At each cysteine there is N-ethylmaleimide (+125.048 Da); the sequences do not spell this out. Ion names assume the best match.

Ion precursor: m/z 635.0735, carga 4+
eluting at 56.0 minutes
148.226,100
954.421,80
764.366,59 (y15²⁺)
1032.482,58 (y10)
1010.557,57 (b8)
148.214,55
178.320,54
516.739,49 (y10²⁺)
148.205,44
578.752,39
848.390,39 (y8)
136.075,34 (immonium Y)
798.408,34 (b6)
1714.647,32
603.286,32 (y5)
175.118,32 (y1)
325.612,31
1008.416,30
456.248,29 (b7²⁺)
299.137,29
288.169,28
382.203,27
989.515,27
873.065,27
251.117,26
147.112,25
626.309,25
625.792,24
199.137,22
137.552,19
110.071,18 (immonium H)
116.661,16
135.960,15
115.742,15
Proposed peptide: RPHIMYIVPVGQNPSGSTMPAER - probable
Formula: C110H177N33O32S2 | Monoisotopic mass: 2536.2679 Da | Mass error: -1.2 ppm | Cleavages seen: 7 of 22 | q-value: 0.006 | Source protein: Pyridoxal phosphate-dependent transferase (FGENESH: predicted gene_6.377, A0A0K3CCW5) | Position in protein: 208-230 | Residues the ladder does not order: R1-Y6, P9-N13, P14-S15, G16-T18, M19-E22

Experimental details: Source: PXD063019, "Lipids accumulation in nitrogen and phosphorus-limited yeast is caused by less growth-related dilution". Organisms in this study: Yarrowia lipolytica and Rhodotorula toruloides. Conditions of this sample: strain: IFO0880; material: cells; method: label-free data-dependent acquisition, Orbitrap Fusion Lumos. Digest: trypsin. Fragmentation was carried out by HCD.